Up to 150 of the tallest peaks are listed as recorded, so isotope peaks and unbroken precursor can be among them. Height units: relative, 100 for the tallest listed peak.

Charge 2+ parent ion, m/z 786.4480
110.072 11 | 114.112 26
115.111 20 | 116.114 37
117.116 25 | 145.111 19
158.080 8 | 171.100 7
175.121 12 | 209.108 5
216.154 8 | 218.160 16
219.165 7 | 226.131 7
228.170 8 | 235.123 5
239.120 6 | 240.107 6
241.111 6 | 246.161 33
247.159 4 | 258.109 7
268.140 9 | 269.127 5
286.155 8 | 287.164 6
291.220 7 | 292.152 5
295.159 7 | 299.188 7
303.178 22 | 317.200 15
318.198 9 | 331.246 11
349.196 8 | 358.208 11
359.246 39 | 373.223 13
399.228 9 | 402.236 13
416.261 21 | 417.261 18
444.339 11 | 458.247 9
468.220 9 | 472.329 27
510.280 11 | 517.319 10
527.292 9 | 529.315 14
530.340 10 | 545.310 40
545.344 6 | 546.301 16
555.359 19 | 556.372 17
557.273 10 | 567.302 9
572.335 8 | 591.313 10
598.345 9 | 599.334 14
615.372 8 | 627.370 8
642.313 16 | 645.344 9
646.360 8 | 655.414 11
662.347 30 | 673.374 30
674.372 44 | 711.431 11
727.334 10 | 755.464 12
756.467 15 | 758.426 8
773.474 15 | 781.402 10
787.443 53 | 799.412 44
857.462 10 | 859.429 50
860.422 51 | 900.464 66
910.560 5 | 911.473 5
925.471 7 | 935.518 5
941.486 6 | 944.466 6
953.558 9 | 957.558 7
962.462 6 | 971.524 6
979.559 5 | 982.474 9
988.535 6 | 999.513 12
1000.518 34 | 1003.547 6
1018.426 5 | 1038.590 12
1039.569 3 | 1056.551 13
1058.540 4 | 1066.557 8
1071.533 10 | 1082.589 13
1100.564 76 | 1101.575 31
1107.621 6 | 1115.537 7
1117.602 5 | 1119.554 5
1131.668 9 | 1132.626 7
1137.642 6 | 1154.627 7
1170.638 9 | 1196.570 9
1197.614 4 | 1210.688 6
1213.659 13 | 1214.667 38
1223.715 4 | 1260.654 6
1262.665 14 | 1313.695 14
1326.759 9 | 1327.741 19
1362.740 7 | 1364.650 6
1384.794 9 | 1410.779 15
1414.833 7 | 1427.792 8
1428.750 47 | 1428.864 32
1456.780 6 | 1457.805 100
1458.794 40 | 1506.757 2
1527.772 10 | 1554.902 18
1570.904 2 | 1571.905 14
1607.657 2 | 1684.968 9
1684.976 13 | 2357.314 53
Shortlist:
- [iTRAQ4plex]-TLLTVTHALESSR (0.99)
Formula: C65[13C]3H118N19[15N]O22; Calculated monoisotopic mass: 1570.8801 Da; Error: +0.9 ppm; Share of listed intensity explained: 30%; Cleavages seen: 10 of 12; Stretches of unproven order: L9-E10
Peak annotations:
110.072	imm. H
114.112	reporter ion
115.111	reporter ion
116.114	reporter ion
117.116	reporter ion
145.111	tag ion
175.121	y1
218.160	a1
246.161	b1
331.246	a2
359.246	b2
444.339	a3
472.329	b3
555.359	b4-H2O
591.313	y5
662.347	y6
755.464	b6-H2O
773.474	b6
781.402	y7-H2O
799.412	y7
900.464	y8
910.560	b7
999.513	y9
1082.589	y10-H2O
1100.564	y10
1101.575	y10+i
1213.659	y11
1223.715	b10
1326.759	y12
1571.905	parent

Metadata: The material is from Acidithiobacillus ferrooxidans ATCC 53993. Recorded for this sample: strain: ATCC 53993; material: cells; itraq mix: control (114), adapted to 100 mM CdSO4 (115), 60 min shock in 75 mM CdSO4 (116). Enzyme: trypsin. The peptides were measured on TripleTOF 5600.